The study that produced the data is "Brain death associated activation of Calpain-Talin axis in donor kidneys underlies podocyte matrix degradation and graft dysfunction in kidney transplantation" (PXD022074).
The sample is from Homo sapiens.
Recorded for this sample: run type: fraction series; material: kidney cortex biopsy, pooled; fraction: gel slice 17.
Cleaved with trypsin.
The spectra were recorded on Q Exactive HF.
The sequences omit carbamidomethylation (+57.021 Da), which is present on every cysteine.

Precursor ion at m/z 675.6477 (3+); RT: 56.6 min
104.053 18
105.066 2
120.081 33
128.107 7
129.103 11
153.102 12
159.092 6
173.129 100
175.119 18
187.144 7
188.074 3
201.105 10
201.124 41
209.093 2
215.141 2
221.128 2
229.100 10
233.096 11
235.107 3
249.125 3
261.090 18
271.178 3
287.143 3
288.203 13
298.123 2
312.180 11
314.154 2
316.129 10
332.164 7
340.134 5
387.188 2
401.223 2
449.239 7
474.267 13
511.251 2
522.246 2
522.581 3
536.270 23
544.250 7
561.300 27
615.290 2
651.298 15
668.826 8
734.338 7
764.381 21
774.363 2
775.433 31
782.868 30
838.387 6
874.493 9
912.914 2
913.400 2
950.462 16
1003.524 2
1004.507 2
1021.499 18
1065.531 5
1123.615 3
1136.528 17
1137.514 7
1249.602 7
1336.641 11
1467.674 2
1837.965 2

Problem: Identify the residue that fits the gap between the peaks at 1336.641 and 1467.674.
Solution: The gap amounts to 131.033; the matching residue is methionine (M) at residue mass 131.040.

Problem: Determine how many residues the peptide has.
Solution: A total of 17 residues.

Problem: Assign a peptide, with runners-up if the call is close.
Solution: SIMEPMSLDAWLDSHHR (99%)

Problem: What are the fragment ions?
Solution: 104.053 immonium M | 159.092 immonium W | 173.129 a2 | 175.119 y1 | 201.105 internal PM-28 | 201.124 b2 | 229.100 internal PM | 233.096 internal ME-28 | 261.090 internal ME | 312.180 y2 | 314.154 b3-18 | 332.164 b3 | 387.188 internal SLDA | 449.239 y3 | 511.251 y8^2 | 536.270 y4 | 651.298 y5 | 668.826 y11^2 | 734.338 y12^2 | 764.381 y6 | 774.363 y13-17^2 | 782.868 y13^2 | 838.387 y14-18^2 | 912.914 y15^2 | 950.462 y7 | 1021.499 y8 | 1136.528 y9 | 1249.602 y10 | 1336.641 y11 | 1467.674 y12
Likely also present: IKNMNSTLTFVTLSGELR [z=3] - 288.203 y2 | 474.267 y4 | 561.300 y5 | 775.433 y7 | 1003.524 b9